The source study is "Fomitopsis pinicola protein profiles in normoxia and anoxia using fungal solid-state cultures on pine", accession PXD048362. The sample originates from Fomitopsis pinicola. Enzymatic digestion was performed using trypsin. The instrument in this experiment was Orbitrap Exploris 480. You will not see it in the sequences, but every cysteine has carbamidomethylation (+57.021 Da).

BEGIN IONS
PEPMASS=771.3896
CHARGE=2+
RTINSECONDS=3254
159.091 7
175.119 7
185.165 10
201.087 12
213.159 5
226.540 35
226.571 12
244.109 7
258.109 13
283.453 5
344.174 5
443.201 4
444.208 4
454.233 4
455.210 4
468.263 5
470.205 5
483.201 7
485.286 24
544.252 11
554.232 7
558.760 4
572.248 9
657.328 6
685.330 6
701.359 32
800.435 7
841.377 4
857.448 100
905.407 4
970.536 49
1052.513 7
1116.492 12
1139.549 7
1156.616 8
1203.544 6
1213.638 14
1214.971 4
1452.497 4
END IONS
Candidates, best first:
  AEGAGWIGVSEPAAAR	near certain
Chemical formula: C67H104N20O22
Calculated monoisotopic mass: 1540.7634 Da
Cleavages seen: 10 of 15
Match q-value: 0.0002
Observed mass: 1540.765 Da
Fragment matches: y(9) 857.448, y(10) 970.536, y(7) 701.359, y(5) 485.286, y(12) 1213.638, b(3) 258.109, b(2) 201.087, a(6) 544.252, b(6) 572.248, y(11) 1156.616, y(1) 175.119, imm. W 159.091, y(8) 800.435, internal-GW 244.109, b(6)-H2O 554.232, b(7) 685.330, y(5)-NH3 468.263